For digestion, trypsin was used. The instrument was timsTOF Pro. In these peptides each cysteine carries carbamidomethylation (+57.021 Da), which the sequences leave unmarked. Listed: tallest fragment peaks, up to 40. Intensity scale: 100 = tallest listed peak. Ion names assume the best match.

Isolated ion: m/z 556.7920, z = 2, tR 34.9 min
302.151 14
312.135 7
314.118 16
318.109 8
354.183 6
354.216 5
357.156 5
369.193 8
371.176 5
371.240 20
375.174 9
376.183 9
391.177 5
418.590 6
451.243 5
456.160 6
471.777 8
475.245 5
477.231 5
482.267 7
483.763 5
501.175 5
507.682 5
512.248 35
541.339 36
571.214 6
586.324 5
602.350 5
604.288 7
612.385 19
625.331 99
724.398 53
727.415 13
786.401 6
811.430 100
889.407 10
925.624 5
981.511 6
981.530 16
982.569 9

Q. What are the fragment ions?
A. 512.248 -> y4+, 625.331 -> y5+ +I, 724.398 -> y6+ +V, 811.430 -> y7+ +S, 981.530 -> y9+ +GI, 302.151 -> b3+ +MGI, 354.183 -> y6-NH3++, 482.267 -> y9-H2O++, 371.176 -> b4-H2O+

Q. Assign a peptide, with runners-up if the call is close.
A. MGISVISSYR - 99%

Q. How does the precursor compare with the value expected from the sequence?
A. By calculation the m/z is 556.7921, which means an error of -0.1 ppm.

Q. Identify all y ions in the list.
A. y4, y5, y6, y7 and y9.